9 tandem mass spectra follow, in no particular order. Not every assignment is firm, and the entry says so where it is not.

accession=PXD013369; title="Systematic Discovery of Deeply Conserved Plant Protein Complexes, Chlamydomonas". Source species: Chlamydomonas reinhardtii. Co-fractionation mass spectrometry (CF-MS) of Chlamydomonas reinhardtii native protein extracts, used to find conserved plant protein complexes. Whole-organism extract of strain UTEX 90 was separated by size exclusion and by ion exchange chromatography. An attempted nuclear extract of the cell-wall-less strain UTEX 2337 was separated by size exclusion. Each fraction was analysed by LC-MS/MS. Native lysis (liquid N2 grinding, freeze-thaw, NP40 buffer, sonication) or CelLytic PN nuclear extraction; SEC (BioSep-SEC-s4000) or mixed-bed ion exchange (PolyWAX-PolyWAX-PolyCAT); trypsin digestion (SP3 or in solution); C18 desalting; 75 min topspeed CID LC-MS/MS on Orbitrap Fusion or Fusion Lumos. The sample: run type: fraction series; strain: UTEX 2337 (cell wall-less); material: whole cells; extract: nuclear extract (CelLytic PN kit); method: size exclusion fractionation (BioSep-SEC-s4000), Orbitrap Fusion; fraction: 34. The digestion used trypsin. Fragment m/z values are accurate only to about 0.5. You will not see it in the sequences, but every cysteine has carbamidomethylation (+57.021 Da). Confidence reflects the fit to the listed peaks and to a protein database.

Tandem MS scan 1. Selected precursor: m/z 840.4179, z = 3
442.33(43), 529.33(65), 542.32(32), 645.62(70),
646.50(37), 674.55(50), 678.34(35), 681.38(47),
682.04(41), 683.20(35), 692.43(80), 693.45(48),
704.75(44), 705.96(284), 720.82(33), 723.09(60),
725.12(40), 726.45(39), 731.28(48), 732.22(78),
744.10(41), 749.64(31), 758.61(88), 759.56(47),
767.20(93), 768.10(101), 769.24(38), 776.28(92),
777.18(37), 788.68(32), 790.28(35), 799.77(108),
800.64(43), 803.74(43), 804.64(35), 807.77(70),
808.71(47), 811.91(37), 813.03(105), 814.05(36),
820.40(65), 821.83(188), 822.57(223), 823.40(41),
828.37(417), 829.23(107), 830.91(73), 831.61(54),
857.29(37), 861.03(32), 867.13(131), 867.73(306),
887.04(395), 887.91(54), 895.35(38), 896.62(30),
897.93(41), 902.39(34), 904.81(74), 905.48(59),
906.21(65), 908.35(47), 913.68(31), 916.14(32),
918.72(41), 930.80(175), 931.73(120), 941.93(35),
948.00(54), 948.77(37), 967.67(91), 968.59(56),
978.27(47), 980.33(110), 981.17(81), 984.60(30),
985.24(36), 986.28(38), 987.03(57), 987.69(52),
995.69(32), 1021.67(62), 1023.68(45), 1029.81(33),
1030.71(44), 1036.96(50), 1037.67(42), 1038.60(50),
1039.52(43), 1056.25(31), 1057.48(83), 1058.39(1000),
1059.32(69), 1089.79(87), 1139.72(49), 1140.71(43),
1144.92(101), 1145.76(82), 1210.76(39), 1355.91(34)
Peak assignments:
- y4, 442.33
- y6, 692.43
- y7, 820.40
- y8, 967.67
- y10, 1139.72
- y11, 1210.76
- y14++, 799.77
- y16++, 930.80
- y17++, 980.33
- y20++, 1144.92
- b9, 1057.48
- b14-H2O++, 767.20
- y8 iso1, 968.59
- y10 iso1, 1140.71
Likeliest peptide: QTSELVFDHLHATAFQYSPLGR as its M+2 isotope
How sure: fairly high
Other possibilities: QTSELVFDHLHATAFQ(deam)YSPLGR as its M+1 isotope (very low)
Mods: none
Molecular formula: C114H169N31O34
Precursor neutral mass: 2518.232 Da (M+2 peak)

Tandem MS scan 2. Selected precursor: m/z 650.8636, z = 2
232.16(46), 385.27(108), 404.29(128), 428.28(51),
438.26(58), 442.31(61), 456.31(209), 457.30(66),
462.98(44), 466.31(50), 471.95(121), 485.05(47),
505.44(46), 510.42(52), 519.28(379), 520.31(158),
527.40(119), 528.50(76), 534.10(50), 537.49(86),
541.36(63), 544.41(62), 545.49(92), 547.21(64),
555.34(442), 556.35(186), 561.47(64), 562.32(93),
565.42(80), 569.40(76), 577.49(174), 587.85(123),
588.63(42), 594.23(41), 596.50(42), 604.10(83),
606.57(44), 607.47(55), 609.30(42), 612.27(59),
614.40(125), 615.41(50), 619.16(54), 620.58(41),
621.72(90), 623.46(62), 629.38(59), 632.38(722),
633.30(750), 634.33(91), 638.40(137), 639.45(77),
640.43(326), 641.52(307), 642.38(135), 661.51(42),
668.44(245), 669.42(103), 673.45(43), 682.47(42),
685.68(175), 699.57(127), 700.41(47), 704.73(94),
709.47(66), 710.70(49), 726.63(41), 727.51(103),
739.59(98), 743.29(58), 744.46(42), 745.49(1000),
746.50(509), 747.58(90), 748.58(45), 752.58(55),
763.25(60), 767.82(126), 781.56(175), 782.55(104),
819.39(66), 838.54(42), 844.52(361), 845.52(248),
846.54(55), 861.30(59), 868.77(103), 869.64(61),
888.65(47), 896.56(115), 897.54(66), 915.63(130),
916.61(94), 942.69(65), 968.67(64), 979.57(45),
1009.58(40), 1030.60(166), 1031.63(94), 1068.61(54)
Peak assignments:
- y2, 232.16
- y4, 404.29
- y5, 519.28
- y6, 632.38
- y7, 745.49
- y8, 844.52
- y9, 915.63
- y10, 1030.60
- y11++, 565.42
- b4, 385.27
- b5, 456.31
- b6, 555.34
- b7, 668.44
- b8, 781.56
- b9, 896.56
- b11, 1068.61
- y6-H2O, 614.40
- b5-H2O, 438.26
- b10-H2O, 979.57
- a5, 428.28
- a6, 527.40
- b5 iso1, 457.30
- y5 iso1, 520.31
- b6 iso1, 556.35
- b7 iso1, 669.42
- y7 iso1, 746.50
- b8 iso1, 782.55
- y8 iso1, 845.52
- y9 iso1, 916.61
- y10 iso1, 1031.63
Likeliest peptide: LGVDAVIIDTAGR as its M+1 isotope
How sure: high
Mods: none
Molecular formula: C56H98N16O19
Precursor neutral mass: 1299.713 Da (M+1 peak)

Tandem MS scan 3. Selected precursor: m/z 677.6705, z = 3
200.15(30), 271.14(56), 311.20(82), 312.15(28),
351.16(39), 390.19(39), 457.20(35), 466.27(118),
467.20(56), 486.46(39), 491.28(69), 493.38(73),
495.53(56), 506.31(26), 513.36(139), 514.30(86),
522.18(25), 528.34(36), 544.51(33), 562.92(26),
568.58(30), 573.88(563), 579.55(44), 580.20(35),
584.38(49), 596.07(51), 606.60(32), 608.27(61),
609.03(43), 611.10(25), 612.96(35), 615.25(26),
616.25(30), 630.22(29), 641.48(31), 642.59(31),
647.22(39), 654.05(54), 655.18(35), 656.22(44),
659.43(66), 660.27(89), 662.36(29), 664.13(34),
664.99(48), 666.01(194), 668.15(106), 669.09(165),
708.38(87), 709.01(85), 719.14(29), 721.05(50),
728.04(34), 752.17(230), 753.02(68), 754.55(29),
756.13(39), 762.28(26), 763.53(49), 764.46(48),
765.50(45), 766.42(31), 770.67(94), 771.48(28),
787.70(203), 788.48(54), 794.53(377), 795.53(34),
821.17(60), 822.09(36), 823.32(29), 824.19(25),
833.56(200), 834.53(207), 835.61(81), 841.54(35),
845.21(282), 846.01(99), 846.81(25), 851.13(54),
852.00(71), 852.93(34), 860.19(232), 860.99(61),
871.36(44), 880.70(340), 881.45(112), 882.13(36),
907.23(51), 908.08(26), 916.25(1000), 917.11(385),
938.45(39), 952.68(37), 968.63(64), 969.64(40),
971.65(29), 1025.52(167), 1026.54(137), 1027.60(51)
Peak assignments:
- y4, 390.19
- y5, 491.28
- y13++, 708.38
- y14++, 752.17
- y15++, 787.70
- y16++, 845.21
- y17++, 880.70
- y18++, 916.25
- b2, 200.15
- b3, 271.14
- b5, 457.20
- b6, 528.34
- b7, 615.25
- b15++, 770.67
- b8-H2O, 668.15
Likeliest peptide: AQAADASAERPVCLVTGASR as its M+1 isotope
How sure: high
Mods: only the fixed ones
Molecular formula: C82H140N28O30S
Precursor neutral mass: 2029.990 Da (M+1 peak)

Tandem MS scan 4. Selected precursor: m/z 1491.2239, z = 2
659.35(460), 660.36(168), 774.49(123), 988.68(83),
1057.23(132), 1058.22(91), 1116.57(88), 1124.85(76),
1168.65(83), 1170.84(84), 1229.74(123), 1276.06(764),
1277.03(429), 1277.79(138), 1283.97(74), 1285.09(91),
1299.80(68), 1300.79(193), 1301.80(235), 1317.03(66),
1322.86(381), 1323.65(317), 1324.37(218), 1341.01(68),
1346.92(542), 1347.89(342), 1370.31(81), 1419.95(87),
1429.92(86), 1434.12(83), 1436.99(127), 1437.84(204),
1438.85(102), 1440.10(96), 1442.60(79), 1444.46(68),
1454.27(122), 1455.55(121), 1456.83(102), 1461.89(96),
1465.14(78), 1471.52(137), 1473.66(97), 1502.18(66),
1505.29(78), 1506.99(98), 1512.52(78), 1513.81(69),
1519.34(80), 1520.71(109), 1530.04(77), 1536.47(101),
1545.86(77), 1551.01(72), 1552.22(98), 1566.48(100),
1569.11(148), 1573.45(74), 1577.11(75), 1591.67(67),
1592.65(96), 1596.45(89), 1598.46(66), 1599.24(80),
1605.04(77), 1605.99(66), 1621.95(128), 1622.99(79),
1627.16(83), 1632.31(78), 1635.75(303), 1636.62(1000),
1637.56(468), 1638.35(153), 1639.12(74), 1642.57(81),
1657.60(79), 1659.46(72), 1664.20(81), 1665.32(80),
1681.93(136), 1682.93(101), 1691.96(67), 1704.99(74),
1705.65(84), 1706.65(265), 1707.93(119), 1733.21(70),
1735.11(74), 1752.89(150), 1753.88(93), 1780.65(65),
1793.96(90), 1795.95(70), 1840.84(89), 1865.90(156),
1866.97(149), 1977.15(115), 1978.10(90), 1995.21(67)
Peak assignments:
- y7, 659.35
- y8, 774.49
- y11, 1116.57
- y12, 1229.74
- y13, 1300.79
- y14, 1437.84
- y15, 1551.01
- y16, 1621.95
- y19, 1977.15
- y22++, 1170.84
- b15, 1681.93
- b16, 1752.89
- b17, 1865.90
- y16-NH3, 1605.04
- y7 iso1, 660.36
- y14 iso1, 1438.85
- y16-NH3 iso1, 1605.99
- y16 iso1, 1622.99
- b15 iso1, 1682.93
- b16 iso1, 1753.88
- b17 iso1, 1866.97
- y19 iso1, 1978.10
Likeliest peptide: GWGIVEFESPEEALHAIQTLN(deam)GAELGGR
How sure: fairly high
Mods: deamidation on N21
Molecular formula: C132H201N35O44
Precursor neutral mass: 2980.433 Da

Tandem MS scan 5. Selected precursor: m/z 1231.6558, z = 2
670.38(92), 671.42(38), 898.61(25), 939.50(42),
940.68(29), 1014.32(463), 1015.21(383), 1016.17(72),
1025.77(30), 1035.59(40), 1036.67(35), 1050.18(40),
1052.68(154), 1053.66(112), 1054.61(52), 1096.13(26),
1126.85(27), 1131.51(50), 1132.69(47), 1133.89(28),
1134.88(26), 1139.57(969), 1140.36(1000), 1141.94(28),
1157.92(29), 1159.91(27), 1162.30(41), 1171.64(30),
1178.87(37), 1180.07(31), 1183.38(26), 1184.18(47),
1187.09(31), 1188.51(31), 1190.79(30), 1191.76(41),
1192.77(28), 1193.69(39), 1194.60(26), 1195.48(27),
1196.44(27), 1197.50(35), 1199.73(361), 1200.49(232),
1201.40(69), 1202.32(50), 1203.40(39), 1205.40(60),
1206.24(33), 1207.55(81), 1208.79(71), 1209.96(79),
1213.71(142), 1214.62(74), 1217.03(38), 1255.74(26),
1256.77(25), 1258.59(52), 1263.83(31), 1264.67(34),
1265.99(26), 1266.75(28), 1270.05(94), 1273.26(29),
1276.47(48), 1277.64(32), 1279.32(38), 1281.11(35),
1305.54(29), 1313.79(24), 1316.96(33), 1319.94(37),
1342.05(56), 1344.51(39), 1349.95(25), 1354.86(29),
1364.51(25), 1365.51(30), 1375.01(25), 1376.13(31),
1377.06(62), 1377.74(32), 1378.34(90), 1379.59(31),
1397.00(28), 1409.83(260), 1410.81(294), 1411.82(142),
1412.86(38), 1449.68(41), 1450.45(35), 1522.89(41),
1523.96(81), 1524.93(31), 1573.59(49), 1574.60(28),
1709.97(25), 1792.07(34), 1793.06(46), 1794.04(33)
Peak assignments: nothing assigned
Likeliest peptide: no reliable match
Precursor neutral mass: 2461.297 Da

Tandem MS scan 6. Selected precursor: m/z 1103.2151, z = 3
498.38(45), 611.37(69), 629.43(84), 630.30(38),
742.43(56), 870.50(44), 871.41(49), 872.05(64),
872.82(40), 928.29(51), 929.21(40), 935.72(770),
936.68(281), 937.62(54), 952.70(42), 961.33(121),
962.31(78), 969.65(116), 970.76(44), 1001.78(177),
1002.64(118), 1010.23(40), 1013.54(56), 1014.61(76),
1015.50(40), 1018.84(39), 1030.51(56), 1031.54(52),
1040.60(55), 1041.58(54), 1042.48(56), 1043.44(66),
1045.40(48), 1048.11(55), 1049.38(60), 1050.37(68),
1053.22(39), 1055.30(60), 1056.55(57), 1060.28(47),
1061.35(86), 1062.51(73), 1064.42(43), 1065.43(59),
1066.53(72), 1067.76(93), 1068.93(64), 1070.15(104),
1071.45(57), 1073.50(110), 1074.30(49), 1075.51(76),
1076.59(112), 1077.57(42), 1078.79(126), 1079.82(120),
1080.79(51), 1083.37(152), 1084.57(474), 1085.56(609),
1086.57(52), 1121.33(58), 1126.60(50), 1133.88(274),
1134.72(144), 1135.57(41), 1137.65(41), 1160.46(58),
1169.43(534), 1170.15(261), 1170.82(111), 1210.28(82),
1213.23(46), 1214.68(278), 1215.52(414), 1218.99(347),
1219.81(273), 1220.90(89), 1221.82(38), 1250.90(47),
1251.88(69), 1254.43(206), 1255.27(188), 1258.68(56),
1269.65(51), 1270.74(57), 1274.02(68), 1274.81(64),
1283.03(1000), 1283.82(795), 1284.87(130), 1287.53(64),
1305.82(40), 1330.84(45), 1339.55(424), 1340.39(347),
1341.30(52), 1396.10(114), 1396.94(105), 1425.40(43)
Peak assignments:
- y12, 1258.68
- y17++, 872.05
- y20++, 1083.37
- y21++, 1133.88
- y22++, 1169.43
- y23++, 1218.99
- y24++, 1254.43
- y25++, 1283.03
- y26++, 1339.55
- y27++, 1396.10
- b6, 629.43
- b7, 742.43
- b9, 870.50
- b10, 969.65
- b11, 1040.60
- y23-H2O++, 1210.28
- b6 iso1, 630.30
- b10 iso1, 970.76
Likeliest peptide: LSADELIGAVATYFLDQGAIGQ(deam)VHAAGDM(ox)TVR as its M+1 isotope
How sure: low
Other possibilities: LSADELIGAVATYFLDQ(deam)GAIGQVHAAGDM(ox)TVR as its M+1 isotope (very low); LSADELIGAVATYFLDQGAIGQVHAAGDM(ox)TVR as its M+2 isotope (very low)
Precursor neutral mass: 3306.623 Da (M+1 peak)

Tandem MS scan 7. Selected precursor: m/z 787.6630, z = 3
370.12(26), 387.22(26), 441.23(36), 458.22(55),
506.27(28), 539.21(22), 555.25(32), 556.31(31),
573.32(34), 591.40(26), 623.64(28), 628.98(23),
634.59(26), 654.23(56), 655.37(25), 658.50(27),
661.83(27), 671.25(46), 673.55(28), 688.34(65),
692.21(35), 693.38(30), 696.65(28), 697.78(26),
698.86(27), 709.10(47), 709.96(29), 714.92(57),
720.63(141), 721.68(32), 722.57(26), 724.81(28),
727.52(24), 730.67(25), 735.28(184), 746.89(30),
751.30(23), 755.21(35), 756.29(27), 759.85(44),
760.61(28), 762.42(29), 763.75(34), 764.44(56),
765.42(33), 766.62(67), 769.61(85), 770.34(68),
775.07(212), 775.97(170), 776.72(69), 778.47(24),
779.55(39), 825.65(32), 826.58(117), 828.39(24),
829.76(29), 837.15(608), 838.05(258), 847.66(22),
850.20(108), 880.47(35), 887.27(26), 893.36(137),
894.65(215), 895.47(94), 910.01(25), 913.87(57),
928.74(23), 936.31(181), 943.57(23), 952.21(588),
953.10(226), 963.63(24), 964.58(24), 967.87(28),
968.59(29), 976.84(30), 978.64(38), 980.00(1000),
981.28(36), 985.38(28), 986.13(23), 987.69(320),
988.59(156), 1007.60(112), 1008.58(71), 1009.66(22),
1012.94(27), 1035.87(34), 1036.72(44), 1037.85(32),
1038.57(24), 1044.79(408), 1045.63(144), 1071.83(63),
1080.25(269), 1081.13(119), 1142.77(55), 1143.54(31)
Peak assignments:
- y4, 506.27
- y6, 692.21
- y16++, 837.15
- y17++, 894.65
- y18++, 952.21
- y19++, 987.69
- y20++, 1044.79
- y21++, 1080.25
- b4, 387.22
- b5, 458.22
- b6, 573.32
- b7, 688.34
- y21+++ or b15++, 720.63
Likeliest peptide: SNANADDPGTATGMHDLADMAER as its M+1 isotope
How sure: high
Mods: none
Molecular formula: C92H146N30O39S2
Precursor neutral mass: 2359.967 Da (M+1 peak)

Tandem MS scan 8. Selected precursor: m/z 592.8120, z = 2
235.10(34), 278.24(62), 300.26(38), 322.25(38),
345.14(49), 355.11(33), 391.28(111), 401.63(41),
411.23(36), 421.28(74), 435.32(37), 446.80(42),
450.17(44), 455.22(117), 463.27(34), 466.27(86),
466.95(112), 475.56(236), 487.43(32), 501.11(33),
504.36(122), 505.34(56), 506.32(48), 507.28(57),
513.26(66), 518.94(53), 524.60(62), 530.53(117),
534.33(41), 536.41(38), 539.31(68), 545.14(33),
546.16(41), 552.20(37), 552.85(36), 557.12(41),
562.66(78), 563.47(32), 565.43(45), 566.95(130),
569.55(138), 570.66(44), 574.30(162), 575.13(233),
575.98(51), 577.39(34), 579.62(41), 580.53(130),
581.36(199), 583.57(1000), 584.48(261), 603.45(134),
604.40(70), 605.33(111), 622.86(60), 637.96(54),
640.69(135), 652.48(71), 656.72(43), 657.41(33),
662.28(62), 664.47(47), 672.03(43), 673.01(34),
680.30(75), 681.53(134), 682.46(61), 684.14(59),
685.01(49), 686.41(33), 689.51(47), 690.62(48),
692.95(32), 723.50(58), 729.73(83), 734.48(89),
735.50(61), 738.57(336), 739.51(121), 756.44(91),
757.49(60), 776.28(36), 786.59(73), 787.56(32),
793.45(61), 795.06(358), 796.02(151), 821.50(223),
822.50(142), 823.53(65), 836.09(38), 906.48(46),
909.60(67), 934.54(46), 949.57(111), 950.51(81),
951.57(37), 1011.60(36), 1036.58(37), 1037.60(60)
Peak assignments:
- y2, 278.24
- y3, 391.28
- y4, 504.36
- y5, 603.45
- y6, 734.48
- y7, 821.50
- y8, 949.57
- y8++, 475.56
- y9, 1036.58
- b2, 235.10
- b4, 450.17
- b5, 581.36
- b6, 680.30
- b7, 793.45
- b8, 906.48
- b9, 1037.60
- b3-H2O, 345.14
- parent-H2O++, 583.57
- y4 iso1, 505.34
- y5 iso1, 604.40
- y7 iso1, 822.50
- y8 iso1, 950.51
Likeliest peptide: FSQSMVIIMK as its M+1 isotope
How sure: high
Mods: none
Molecular formula: C53H90N12O14S2
Precursor neutral mass: 1183.609 Da (M+1 peak)

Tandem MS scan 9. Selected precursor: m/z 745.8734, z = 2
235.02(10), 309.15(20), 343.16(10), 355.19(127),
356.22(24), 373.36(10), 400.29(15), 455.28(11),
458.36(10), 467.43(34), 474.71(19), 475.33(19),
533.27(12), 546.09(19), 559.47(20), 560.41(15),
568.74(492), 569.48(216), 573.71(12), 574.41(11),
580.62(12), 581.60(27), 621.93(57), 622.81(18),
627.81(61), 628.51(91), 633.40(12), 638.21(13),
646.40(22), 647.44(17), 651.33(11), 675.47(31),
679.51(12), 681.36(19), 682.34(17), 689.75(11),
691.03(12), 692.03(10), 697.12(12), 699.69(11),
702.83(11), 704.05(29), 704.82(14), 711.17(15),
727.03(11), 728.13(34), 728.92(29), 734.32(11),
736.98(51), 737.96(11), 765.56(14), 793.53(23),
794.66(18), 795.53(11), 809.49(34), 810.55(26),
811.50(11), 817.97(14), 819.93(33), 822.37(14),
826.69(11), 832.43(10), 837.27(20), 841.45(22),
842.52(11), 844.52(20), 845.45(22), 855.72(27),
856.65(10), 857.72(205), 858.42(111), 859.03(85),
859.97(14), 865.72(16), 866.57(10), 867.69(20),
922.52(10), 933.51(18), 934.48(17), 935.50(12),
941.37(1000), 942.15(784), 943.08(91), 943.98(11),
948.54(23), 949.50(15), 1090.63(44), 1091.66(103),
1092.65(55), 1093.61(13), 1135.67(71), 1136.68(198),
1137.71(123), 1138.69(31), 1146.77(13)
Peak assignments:
- y5, 646.40
- y6, 809.49
- y9, 1090.63
- y10++, 581.60
- y3-H2O, 355.19
- y5-H2O, 628.51
Likeliest peptide: AAGEAPALYICTPR as its M+1 isotope
How sure: very low
Precursor neutral mass: 1489.732 Da (M+1 peak)